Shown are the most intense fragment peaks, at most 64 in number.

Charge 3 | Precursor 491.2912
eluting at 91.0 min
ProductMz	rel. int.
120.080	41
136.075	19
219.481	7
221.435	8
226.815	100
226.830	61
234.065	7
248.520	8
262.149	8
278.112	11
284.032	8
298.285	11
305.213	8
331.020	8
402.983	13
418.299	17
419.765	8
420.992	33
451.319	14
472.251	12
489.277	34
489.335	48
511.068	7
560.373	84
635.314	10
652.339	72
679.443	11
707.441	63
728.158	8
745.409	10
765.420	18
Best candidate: (tmtpro)-LAAFIYNLSR 99%
Modifications: a TMTpro tag on the N-terminus | Formula: C63[13C]7H111N15[15N]2O17 | Monoisotopic mass: 1470.8519 Da | Precursor mass error: -0.1 ppm | Share of listed intensity explained: 59% | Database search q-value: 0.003 | Neutral mass: 1470.852 Da | Order not fixed by the main ion series: N7-L8, S9-R10
Matched peaks: 120.080 is imm. F, 136.075 is imm. Y, 262.149 is y(2), 278.112 is internal YN, 305.213 is cleaved tag, 418.299 is b(1), 472.251 is y(4)-NH3, 489.277 is y(4), 489.335 is b(2), 560.373 is b(3), 635.314 is y(5)-NH3, 652.339 is y(5), 679.443 is a(4), 707.441 is b(4), 765.420 is y(6)

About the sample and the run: The protease here was trypsin. Spectra were acquired on Orbitrap Fusion Lumos.